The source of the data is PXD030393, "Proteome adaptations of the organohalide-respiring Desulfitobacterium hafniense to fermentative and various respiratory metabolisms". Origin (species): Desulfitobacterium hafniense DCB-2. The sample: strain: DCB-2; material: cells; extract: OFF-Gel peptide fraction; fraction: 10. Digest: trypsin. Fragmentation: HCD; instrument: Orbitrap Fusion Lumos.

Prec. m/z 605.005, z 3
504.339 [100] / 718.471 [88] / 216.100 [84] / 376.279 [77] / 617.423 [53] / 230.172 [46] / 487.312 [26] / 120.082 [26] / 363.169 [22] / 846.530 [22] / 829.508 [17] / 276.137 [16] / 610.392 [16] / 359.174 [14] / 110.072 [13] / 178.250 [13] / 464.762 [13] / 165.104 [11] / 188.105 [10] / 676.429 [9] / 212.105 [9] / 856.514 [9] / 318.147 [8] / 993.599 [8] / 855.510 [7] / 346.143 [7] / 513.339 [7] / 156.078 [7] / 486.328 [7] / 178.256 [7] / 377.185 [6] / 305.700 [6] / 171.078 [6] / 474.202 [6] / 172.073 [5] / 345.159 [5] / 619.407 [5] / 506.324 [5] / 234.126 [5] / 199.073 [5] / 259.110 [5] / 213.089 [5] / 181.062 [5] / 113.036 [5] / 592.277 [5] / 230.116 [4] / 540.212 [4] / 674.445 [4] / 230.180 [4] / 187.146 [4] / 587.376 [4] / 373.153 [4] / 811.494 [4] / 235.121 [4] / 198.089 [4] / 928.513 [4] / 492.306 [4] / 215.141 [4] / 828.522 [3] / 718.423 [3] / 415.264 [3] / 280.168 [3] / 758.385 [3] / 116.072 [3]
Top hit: [TMT6plex]-YLLGHDM[Oxidation]QPHK[TMT6plex] (prob. 0.99)
Backbone bonds with an ion: 7 of 10
Source protein: Respiratory-chain NADH dehydrogenase domain 51 kDa subunit (Dhaf_4896, B8G0F4)
Taxon: Desulfitobacterium hafniense
Measured neutral mass: 1811.993 Da
Order not shown by the fragments: Y1-L2, H5-D6, M7-Q8
What each peak is:
mz,ion
110.072,immonium H
230.172,intact tag
305.700,y3++
376.279,y1
464.762,b6++
506.324,b2
513.339,y2
610.392,y3
619.407,b3
676.429,b4
928.513,b6